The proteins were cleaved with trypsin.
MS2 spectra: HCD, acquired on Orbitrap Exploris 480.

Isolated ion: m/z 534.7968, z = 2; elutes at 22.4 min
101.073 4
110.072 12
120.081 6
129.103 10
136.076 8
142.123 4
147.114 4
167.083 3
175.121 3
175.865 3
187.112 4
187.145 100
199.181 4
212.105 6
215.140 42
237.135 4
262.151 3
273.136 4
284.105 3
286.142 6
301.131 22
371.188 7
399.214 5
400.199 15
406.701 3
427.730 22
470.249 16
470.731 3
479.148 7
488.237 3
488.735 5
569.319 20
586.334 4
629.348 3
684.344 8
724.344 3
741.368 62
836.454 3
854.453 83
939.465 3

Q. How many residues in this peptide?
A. 10 residues in total.

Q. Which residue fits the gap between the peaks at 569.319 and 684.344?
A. The two peaks differ by 115.025; this matches aspartate (D), residue mass 115.027.

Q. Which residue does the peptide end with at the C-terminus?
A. R, that is, arginine.

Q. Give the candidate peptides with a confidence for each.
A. TILGDVAHSR
Confidence: very high, 99%
Runners-up: nothing close

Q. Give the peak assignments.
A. 110.072 = H immonium; 175.121 = y1; 187.145 = a2; 215.140 = b2; 262.151 = y2; 286.142 = internal-LGD; 371.188 = y7²⁺; 399.214 = y3; 427.730 = y8²⁺; 470.249 = y4; 569.319 = y5; 684.344 = y6; 724.344 = y7-NH3; 741.368 = y7; 854.453 = y8

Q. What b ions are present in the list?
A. b2.

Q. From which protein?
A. Aspartate carbamoyltransferase (pyrB, A0A4P6HX06, Solidesulfovibrio carbinolicus), residues 161 to 170.